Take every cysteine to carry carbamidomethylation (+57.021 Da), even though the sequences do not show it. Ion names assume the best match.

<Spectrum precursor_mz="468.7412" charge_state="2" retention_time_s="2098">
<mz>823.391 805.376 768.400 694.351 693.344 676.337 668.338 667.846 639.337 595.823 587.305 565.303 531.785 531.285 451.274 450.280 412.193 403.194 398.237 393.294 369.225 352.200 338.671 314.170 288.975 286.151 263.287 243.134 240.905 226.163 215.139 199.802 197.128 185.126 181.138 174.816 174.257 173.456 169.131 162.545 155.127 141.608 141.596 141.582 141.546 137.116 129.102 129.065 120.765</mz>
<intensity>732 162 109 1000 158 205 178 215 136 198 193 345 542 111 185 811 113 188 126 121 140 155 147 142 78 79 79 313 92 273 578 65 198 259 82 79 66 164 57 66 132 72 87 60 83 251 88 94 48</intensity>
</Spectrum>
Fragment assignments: {"y1": 185.126, "a2": 215.139, "b2": 243.134, "y2": 314.170, "y5-H2O(2+)": 338.671, "y6-H2O(2+)": 403.194, "y6(2+)": 412.193, "y3": 450.280, "y4": 565.303, "y5-H2O": 676.337, "y5": 694.351, "y6-H2O": 805.376, "y6": 823.391}
Sequence: LEEDK(+8)ER(+10) (99%)
Modified residues: a heavy SILAC label on K5 and a heavy SILAC label on R7 | Monoisotopic mass: 935.4679 Da | Backbone bonds with an ion: 6 of 6 | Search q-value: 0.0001 | From protein: Ensconsin (MAP7, Q14244) | Position in protein: 132-138 | Taxon: Homo sapiens | Neutral mass: 935.468 Da

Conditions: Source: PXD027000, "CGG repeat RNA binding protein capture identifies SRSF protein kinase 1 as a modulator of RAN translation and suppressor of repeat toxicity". Species sampled: Homo sapiens. The study captures proteins bound to CGG repeat RNA inside cells to find regulators of repeat-associated non-AUG (RAN) translation in FXTAS. HEK293T cells were SILAC-labelled, with light cells expressing a PP7-tagged AUG-nLuc control RNA, medium cells a CGG100 repeat RNA and heavy cells a GGGGCC70 repeat RNA. Tagged RNAs were pulled down via FLAG-tagged PP7 coat protein under basal conditions or after thapsigargin-induced stress, in two independent experiments. Recorded for this sample: strain: HEK293T; material: cells; extract: FLAG pull-down of PP7-tagged RNA. enzyme=trypsin. Recorded with HCD fragmentation (instrument: Orbitrap Fusion).